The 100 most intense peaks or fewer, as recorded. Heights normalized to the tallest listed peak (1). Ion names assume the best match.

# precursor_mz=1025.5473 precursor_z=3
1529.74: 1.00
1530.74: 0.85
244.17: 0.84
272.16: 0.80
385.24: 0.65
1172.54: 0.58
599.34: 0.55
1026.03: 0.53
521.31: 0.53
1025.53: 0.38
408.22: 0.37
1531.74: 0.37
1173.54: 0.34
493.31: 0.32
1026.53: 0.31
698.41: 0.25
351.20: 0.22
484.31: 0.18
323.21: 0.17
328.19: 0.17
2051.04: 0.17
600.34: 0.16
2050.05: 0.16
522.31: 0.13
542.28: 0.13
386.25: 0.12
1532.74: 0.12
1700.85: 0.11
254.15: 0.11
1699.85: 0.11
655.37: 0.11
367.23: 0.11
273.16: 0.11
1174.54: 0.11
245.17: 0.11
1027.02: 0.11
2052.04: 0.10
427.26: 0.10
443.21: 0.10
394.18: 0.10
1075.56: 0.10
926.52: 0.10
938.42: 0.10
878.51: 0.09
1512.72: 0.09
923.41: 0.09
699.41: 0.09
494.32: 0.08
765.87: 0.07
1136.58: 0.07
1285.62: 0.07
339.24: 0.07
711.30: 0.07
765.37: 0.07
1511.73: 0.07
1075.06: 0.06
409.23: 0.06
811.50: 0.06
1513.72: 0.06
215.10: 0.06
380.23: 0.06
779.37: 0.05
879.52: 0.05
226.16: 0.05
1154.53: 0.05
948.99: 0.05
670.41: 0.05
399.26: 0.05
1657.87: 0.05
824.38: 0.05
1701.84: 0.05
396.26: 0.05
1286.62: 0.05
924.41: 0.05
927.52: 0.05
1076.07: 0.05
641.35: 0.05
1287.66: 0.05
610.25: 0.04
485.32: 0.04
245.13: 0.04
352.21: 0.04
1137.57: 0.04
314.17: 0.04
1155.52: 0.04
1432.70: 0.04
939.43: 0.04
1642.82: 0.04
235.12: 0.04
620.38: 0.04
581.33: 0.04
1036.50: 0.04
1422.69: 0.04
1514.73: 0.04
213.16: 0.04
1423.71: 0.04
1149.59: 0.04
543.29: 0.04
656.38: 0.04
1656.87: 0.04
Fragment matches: {"394.18": "y3", "610.25": "y5", "711.30": "y6", "824.38": "y7", "938.42": "y8", "1172.54": "y10", "1285.62": "y11", "1432.70": "y12", "1529.74": "y13", "765.37": "y13^2", "1642.82": "y14", "1699.85": "y15", "2050.05": "y19", "1075.06": "y20^2", "272.16": "b2", "385.24": "b3", "484.31": "b4", "599.34": "b5", "698.41": "b6", "811.50": "b7", "926.52": "b8", "1154.53": "y10-H2O", "1155.52": "y10-NH3", "1511.73": "y13-H2O", "1512.72": "y13-NH3", "1287.66": "y24-NH3^2", "254.15": "b2-H2O", "367.23": "b3-H2O", "581.33": "b5-H2O", "244.17": "a2", "670.41": "a6", "213.16": "int(IV)", "215.10": "int(VD)", "235.12": "int(PH)", "245.13": "int(PF)", "314.17": "int(VDV)", "328.19": "int(IVD)", "351.20": "int(VPGP)", "408.22": "int(PGPVG)", "427.26": "int(IVDV)", "443.21": "int(DVLD)", "521.31": "int(PGPVGI)", "245.17": "a2 M+1", "273.16": "b2 M+1", "352.21": "int(VPGP) M+1", "386.25": "b3 M+1", "409.23": "int(PGPVG) M+1", "485.32": "b4 M+1", "522.31": "int(PGPVGI) M+1", "600.34": "b5 M+1", "699.41": "b6 M+1", "765.87": "y13^2 M+1", "939.43": "y8 M+1", "1075.56": "y20^2 M+1", "1076.07": "y20^2 M+2", "1173.54": "y10 M+1", "1174.54": "y10 M+2", "1286.62": "y11 M+1", "1513.72": "y13-NH3 M+1", "1514.73": "y13-NH3 M+2", "1530.74": "y13 M+1", "1531.74": "y13 M+2", "1532.74": "y13 M+3", "1700.85": "y15 M+1", "1701.84": "y15 M+2", "2051.04": "y19 M+1", "2052.04": "y19 M+2"}
Leading candidate: (+57.02)-TIIVDVLDVPGPVGIPFLPHNLTTDSC(+57.02)K
Certainty: 75%
Close rivals: none

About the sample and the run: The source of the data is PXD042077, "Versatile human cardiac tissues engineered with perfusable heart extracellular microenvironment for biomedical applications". The sample was obtained from Sus scrofa domesticus. The sample: material: decellularized heart extracellular matrix hydrogel. Proteolytic enzyme: trypsin. Tandem mass spectra were obtained on Q Exactive HF by means of HCD fragmentation.